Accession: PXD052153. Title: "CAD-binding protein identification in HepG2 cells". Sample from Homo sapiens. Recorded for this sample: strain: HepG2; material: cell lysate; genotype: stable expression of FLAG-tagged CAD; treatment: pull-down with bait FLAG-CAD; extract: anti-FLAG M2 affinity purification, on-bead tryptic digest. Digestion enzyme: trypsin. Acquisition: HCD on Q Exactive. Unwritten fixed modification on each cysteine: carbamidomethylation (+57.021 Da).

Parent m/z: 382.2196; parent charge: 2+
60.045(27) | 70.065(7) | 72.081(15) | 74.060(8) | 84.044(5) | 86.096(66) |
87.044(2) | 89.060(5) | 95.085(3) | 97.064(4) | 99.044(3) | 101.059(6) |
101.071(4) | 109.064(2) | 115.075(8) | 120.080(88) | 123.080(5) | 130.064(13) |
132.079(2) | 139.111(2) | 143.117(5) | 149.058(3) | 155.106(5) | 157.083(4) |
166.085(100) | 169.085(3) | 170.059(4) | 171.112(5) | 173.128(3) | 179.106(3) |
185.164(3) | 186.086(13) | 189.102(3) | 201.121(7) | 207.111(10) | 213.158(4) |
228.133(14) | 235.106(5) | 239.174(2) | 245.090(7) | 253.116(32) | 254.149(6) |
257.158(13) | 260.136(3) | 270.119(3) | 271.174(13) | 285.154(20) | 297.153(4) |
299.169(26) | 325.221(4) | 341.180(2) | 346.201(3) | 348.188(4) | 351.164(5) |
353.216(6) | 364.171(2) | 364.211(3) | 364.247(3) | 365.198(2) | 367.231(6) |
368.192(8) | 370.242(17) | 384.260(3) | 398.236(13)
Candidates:
* LGGAVLSF (98%)
Mods: none
Formula: C36H58N8O10
Calculated mass: 762.4276 Da
Explained intensity: 71%
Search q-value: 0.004
Protein match: Multifunctional protein CAD (CAD, P27708)
Order not fixed by the main ion series: L1-G2
Fragment ions:
imm S	60.045
imm V	72.081
imm L/I	86.096
imm F	120.080
a2	143.117
y1	166.085
b2	171.112
internal LS-CO	173.128
internal VL-CO	185.164
internal GGA	186.086
internal LS	201.121
internal VL	213.158
b3	228.133
y2-H2O	235.106
y2	253.116
a4	271.174
internal GGAV	285.154
b4	299.169
y3-H2O	348.188
a5	370.242
b5	398.236